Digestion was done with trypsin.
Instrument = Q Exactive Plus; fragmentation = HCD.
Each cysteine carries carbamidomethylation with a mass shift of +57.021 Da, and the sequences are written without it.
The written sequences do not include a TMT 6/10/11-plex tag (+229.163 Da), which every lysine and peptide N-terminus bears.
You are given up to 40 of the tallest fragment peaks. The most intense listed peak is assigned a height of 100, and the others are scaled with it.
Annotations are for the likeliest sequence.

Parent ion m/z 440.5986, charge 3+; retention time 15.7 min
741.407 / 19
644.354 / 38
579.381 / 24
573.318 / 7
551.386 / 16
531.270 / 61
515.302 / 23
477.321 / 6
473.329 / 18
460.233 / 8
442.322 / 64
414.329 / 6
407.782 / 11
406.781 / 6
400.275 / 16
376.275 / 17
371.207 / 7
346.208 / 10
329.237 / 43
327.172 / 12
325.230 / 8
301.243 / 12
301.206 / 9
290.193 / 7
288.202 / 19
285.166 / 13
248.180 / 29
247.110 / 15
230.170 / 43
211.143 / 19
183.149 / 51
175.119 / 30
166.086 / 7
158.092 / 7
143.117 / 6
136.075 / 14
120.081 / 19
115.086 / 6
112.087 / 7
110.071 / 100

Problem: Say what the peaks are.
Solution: Imm-H (110.071); Imm-R-NH3 (112.087); PI-CO internal (183.149); PI internal (211.143); whole tag (230.170); y2 (247.110); AGR internal (285.166); b3^2+ (290.193); a1 (301.243); b1 (329.237); y7^2+ (371.207); a2 (414.329); b2 (442.322); y4 (460.233); y5 (531.270); a3 (551.386); b3 (579.381); y6 (644.354); y7 (741.407)

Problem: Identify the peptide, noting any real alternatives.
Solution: VLHPIAGRPM - confident

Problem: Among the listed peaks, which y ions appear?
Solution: y2, y4, y5, y6 and y7.

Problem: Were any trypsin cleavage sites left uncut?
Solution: Count: 0.

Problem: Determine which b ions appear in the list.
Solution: b1, b2 and b3.